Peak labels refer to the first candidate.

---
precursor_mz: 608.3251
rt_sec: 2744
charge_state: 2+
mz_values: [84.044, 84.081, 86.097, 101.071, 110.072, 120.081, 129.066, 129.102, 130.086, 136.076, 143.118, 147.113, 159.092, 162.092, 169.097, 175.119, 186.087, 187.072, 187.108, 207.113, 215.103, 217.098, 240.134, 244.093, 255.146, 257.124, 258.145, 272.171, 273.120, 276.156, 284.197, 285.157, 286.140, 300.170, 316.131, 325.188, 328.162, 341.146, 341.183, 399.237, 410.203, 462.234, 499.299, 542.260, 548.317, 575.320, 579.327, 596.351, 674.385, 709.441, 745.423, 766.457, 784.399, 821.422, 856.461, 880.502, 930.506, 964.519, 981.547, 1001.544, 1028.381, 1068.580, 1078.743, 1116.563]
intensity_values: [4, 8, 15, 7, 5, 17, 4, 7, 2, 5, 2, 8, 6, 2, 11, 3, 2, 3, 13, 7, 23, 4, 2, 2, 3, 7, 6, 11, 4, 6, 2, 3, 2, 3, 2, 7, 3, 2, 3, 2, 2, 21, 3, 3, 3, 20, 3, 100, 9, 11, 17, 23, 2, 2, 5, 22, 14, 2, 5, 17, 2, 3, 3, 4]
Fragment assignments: 215.103 is b2, 462.234 is y3, 575.320 is y4, 1001.544 is y9, 745.423 is y6, 86.097 is immonium L/I, 930.506 is y8, 187.108 is a2, 674.385 is y5, 84.081 is immonium K-NH3, 147.113 is y1, 257.124 is int. AGQ, 129.102 is y1-H2O, 101.071 is immonium Q, 276.156 is y2, 258.145 is a3, 159.092 is immonium W, 856.461 is y7-NH3, 84.044 is immonium E-H2O, 1116.563 is y10, 542.260 is b6, 328.162 is int. AGQA, 284.197 is int. AVL, 286.140 is b3, 130.086 is y1-NH3, 399.237 is int. VLW, 244.093 is int. DAG
ID: VDAGQAVLWEK - 99%
Formula: C55H86N14O17
Calculated mass: 1214.6295 Da
Explained intensity: 44%
Bonds covered: 9 of 10
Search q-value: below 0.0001
Protein's organism: Schistosoma mansoni
Neutral mass: 1214.636 Da
Order not shown by the fragments: G4-Q5

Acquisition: The sample originates from Schistosoma mansoni. Proteolysis: trypsin.